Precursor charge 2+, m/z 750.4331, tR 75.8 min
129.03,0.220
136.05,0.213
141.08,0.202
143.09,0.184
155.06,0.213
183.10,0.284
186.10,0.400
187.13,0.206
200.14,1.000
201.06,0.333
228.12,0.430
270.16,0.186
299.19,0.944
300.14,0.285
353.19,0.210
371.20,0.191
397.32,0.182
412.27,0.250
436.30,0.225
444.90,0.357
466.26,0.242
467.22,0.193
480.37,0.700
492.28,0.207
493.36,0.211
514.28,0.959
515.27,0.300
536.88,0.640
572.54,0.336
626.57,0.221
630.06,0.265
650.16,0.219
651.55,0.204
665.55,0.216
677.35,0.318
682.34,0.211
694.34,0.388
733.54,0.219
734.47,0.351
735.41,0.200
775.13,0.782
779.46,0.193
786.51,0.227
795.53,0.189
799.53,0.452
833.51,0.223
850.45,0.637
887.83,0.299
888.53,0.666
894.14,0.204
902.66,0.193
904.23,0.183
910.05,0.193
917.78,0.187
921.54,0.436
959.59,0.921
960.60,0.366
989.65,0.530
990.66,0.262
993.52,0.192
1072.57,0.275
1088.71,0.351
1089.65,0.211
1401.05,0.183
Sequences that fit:
1) ANLLVGVVGYPNVGK (99%)
Error: +0.6 ppm | Share of listed intensity explained: 29% | Bond coverage: 8 of 14 | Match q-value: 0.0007 | Order not shown by the fragments: A1-N2, G6-V7, P11-K15
What each peak is: 514.28 [y5+], 677.35 [y6+], 734.47 [y7+], 833.51 [y8+], 989.65 [y10+], 1088.71 [y11+], 186.10 [b2+], 299.19 [b3+], 412.27 [b4+], 129.03 [y1-H2O+], 493.36 [b5-H2O+], 795.53 [a9+], 136.05 [imm(Y)], 515.27 [y5+ M+1], 735.41 [y7+ M+1], 990.66 [y10+ M+1], 1089.65 [y11+ M+1]

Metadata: Sampled organism(s): Toxoplasma gondii. Protease: trypsin. Recorded on Orbitrap Eclipse. Fragment tolerance: 0.5 m/z.